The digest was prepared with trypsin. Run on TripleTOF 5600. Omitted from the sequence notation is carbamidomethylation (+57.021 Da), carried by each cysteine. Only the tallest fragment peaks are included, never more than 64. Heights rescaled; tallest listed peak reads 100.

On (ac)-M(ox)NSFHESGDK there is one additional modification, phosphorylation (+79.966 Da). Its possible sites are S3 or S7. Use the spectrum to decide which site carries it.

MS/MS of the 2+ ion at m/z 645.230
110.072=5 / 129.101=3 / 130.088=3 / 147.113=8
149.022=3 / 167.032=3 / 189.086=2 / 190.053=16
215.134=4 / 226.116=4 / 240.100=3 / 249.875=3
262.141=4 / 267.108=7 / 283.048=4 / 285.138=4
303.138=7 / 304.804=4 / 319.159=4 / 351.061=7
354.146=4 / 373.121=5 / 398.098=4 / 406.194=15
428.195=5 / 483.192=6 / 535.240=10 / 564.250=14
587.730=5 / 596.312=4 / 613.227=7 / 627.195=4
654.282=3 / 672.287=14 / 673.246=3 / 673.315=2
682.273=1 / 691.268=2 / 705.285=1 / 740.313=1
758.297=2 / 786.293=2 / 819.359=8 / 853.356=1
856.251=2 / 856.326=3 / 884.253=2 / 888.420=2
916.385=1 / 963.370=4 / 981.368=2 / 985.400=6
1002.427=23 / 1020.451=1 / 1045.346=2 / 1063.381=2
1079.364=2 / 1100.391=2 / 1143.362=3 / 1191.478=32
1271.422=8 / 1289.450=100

The modification is placed on S3, which gives (ac)-M(ox)NS(ph)FHESGDK. y4 at 406.194, y5 at 535.240 and y6 at 672.287 can be matched with the modification on S3, but not with it on S7.

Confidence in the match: 99%
Marked peaks: immonium H 110.072; y1-18 129.101; y1-17 130.088; y1 147.113; b1 190.053; b2-64 240.100; y2 262.141; y3 319.159; b3-98 373.121; y4 406.194; y5 535.240; parent-64^2 613.227; y6-18 654.282; y6 672.287; b6-98 786.293; y7 819.359; b6 884.253; y9-98 1002.427; y9 1100.391; b9 1143.362; parent 1289.450